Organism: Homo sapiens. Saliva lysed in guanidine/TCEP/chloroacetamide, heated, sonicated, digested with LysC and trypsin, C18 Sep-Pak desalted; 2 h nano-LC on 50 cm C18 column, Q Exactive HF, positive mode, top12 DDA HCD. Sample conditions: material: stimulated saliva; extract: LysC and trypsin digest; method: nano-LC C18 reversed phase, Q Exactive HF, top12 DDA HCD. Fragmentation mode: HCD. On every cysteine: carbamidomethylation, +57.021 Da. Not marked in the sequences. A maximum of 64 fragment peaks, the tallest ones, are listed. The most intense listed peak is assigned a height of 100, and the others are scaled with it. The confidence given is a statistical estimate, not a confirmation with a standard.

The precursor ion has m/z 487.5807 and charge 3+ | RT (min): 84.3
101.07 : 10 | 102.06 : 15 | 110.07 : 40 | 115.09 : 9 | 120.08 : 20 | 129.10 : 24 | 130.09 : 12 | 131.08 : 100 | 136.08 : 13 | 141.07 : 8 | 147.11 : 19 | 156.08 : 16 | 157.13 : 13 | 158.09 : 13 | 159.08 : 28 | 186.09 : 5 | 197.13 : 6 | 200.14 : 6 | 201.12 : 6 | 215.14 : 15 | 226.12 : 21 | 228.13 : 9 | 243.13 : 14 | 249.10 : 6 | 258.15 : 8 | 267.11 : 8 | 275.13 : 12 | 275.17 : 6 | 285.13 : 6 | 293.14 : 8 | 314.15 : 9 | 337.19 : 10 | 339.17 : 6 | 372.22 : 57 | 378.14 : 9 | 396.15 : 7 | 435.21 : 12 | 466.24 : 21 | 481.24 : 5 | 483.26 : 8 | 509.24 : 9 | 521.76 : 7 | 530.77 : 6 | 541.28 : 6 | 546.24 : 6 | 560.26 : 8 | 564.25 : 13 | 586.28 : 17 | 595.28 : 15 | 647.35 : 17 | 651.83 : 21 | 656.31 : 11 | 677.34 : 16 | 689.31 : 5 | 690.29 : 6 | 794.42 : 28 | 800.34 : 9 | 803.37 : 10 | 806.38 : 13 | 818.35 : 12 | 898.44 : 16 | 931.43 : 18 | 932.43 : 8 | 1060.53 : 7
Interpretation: SAIEEHFFQPQK
Certainty: confident, 99%
Alternative assignments: nothing close
Modified residues: none | Formula: C67H97N17O20 | Precursor error: +7.3 ppm | Backbone bonds with an ion: 9 of 11 | Species: Homo sapiens | Observed mass: 1459.720 Da
Peak identities:
- y1, 147.11
- y2, 275.17
- y3, 372.22
- y5, 647.35
- y6, 794.42
- y7 2+, 466.24
- y8, 1060.53
- y8 2+, 530.77
- y9 2+, 595.28
- y10 2+, 651.83
- b2, 159.08
- y1-H2O, 129.10
- y1-NH3, 130.09
- y2-NH3, 258.15
- y4-NH3, 483.26
- y8-H2O 2+, 521.76
- y9-H2O 2+, 586.28
- b2-H2O, 141.07
- a2, 131.08
- int(IE-CO), 215.14
- int(QP), 226.12
- int(IE), 243.13
- int(EH-H2O), 249.10
- int(EH), 267.11
- int(HF), 285.13
- int(EEH-H2O), 378.14
- int(EEH), 396.15
- int(IEEH), 509.24
- int(HFFQ), 560.26
- imm. Q, 101.07
- imm. E, 102.06
- imm. H, 110.07
- imm. F, 120.08